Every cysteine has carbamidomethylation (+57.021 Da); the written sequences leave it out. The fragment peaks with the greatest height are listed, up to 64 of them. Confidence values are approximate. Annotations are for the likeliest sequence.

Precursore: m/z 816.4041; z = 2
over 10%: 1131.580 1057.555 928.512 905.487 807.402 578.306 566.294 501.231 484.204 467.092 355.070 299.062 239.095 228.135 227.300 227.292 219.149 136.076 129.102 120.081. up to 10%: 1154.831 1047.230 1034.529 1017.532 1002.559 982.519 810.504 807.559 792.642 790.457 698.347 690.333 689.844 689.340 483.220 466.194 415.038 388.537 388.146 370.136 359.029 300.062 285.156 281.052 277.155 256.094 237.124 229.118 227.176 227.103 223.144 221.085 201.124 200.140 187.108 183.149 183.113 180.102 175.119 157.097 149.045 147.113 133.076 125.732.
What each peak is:
237.124 y_2 +FA
578.306 y_5 +RNA
790.457 y_7 +VI
905.487 y_8 +D
1034.529 y_9 +E
1131.580 y_10 +P
566.294 y_10++
228.135 b_2 +LN
285.156 b_3 +G
501.231 b_5 +TD
698.347 b_13++
483.220 b_5-H2O
484.204 b_5-NH3
689.340 b_13-H2O++
200.140 a_2
807.402 p-H2O++
388.146 int NGTD
120.081 imm(F)
689.844 b_13-H2O++ iso1
Matches:
1) LNGTDPEDVIRNAFA, probability 99%
PTMs: none | Theoretical neutral mass: 1630.7951 Da | Intensity explained: 37% | Cleavages seen: 8 of 14 | Order not shown by the fragments: L1-N2, T4-D5, V9-I10, R11-A13, F14-A15

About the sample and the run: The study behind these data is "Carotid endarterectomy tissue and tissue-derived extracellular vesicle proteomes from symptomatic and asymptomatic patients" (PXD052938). The sample was taken from Homo sapiens. Tissue was pulverised and extracted in RIPA buffer. EVs were isolated by collagenase digestion, size exclusion chromatography and density gradient ultracentrifugation. Digestion used the PreOmics iST kit (Lys-C/trypsin). Label-free LC-MS/MS was run on an Orbitrap Exploris 480. The protease here was trypsin. The spectra come from Orbitrap Exploris 480, and fragmentation was by HCD.